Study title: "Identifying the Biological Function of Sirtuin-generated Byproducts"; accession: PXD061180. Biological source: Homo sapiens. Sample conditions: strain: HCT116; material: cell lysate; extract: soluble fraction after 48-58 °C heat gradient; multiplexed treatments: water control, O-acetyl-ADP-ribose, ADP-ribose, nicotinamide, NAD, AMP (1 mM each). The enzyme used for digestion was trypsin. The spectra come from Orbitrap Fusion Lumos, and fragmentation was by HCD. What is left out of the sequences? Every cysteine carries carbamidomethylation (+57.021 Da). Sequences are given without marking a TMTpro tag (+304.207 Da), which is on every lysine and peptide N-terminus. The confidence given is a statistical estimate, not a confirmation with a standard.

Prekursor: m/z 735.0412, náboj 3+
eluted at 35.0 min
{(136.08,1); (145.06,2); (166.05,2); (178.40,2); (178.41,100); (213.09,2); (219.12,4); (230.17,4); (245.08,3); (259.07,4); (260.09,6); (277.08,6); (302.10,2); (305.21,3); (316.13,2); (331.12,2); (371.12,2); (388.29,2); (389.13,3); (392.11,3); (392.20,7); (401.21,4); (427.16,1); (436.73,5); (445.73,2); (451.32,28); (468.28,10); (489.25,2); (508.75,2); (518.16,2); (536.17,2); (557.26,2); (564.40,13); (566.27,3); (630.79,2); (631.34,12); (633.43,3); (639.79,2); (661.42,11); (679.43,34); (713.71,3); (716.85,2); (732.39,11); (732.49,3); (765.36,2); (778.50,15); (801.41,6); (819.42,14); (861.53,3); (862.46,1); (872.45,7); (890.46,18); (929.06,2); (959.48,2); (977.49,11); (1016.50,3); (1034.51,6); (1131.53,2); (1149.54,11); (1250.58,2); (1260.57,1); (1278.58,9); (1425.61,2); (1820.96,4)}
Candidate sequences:
1) YYTSASGDEM[Oxidation]VS[Formyl]LK 90%
Modified residues: oxidation on M10 and formylation on S12 | Elemental formula: C84[13C]14H153N17[15N]4O33S | Calculated mass: 2202.1011 Da | Precursor mass error: +0.3 ppm | Intensity explained: 61% | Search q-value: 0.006 | From protein: Heat shock protein HSP 90-alpha (HSP90AA1, P07900) | Residues: 465-478 | Organism: Homo sapiens
Assigned peaks: 136.08 Y immonium | 145.06 int SG | 245.08 int DE | 259.07 int EM[Oxidation]-H2O | 260.09 int SGD | 277.08 int EM[Oxidation] | 302.10 int GDE | 305.21 intact tag | 331.12 int ASGD | 389.13 int SGDE | 392.11 int DEM[Oxidation] | 451.32 y1 | 468.28 b1 | 564.40 y2 | 631.34 b2 | 661.42 y3-H2O | 679.43 y3 | 713.71 prec-CH4SO^3 | 732.39 b3 | 778.50 y4 | 801.41 b4-H2O | 819.42 b4 | 861.53 y5-CH4SO | 862.46 a5 | 872.45 b5-H2O | 890.46 b5 | 959.48 b6-H2O | 977.49 b6 | 1016.50 b7-H2O | 1034.51 b7 | 1131.53 b8-H2O | 1149.54 b8 | 1250.58 a9 | 1260.57 b9-H2O | 1278.58 b9 | 1425.61 b10